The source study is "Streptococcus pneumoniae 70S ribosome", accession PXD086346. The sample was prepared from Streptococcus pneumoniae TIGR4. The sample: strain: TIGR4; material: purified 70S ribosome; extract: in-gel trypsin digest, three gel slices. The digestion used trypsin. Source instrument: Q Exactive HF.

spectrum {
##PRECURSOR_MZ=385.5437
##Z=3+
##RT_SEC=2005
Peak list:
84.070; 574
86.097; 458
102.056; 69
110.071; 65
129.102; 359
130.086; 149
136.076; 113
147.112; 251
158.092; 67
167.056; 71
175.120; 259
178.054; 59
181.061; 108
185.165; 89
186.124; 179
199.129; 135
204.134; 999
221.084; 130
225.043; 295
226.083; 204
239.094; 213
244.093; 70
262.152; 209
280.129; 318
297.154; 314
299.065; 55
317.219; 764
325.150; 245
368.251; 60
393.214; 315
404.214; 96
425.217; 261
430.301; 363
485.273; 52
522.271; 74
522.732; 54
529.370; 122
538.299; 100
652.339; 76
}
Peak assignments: {"86.10": "Imm-L/I", "136.08": "Imm-Y", "158.09": "y1-NH3+", "175.12": "y1+", "262.15": "y2+", "404.21": "b4+", "425.22": "y3+", "485.27": "b5-H2O+", "538.30": "y4+", "652.34": "y5+"}
What it could be:
  KTSSVNIYSR - almost certain
Mods: none; Elemental formula: C49H83N15O17; Theoretical neutral mass: 1153.6091 Da; Precursor mass error: +0.1 ppm; Explained intensity: 20%; Source protein: Oligopeptide transport system permease protein AmiC (amiC, P0A4M7); Species: Streptococcus pneumoniae; Precursor neutral mass: 1153.609 Da